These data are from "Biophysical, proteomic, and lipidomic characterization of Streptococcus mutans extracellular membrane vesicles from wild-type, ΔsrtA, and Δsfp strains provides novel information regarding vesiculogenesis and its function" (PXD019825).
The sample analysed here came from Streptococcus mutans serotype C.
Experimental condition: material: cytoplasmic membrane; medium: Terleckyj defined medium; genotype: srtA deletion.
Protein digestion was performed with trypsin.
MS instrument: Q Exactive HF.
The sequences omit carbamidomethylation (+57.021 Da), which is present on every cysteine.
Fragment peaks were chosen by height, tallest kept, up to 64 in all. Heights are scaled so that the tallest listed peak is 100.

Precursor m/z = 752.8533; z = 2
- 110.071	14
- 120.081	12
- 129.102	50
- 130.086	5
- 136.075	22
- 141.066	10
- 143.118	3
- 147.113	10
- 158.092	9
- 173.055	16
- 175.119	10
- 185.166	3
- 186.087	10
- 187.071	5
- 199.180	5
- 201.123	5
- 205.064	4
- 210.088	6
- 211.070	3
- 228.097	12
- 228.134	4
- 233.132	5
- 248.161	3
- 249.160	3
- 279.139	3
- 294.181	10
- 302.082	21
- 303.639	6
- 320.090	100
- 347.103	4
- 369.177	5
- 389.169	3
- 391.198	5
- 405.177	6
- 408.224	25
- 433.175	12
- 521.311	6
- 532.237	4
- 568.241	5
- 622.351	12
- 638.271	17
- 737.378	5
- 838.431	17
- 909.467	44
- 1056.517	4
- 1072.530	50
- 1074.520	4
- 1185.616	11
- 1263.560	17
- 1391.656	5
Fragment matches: 147.11 -> y1 +K, 294.18 -> y2 +F, 408.22 -> y3 +N, 521.31 -> y4 +L, 622.35 -> y5 +T, 737.38 -> y6 +D, 838.43 -> y7 +T, 909.47 -> y8 +A, 1072.53 -> y9 +Y, 1185.62 -> y10 +I, 173.06 -> b2 +N(deam)G, 320.09 -> b3 +M(ox), 433.18 -> b4 +I, 129.10 -> y1-18, 130.09 -> y1-17, 391.20 -> y3-17, 302.08 -> b3-18, 369.18 -> b4-64, 532.24 -> b5-64, 405.18 -> a4, 205.06 -> int. GM(ox), 228.13 -> int. LN, 389.17 -> int. ATDT, 120.08 -> imm F, 136.08 -> imm Y
Leading candidate: N(deam)GM(ox)IYATDTLNFK
Match confidence: 0.98
Mods: deamidation on N1 and oxidation on M3
Chemical formula: C66H101N15O23S
Calculated mass: 1503.6915 Da
Precursor error: +0.3 ppm
Intensity explained: 73%
Backbone bonds with an ion: 11 of 12
Residues the ladder does not order: N1-G2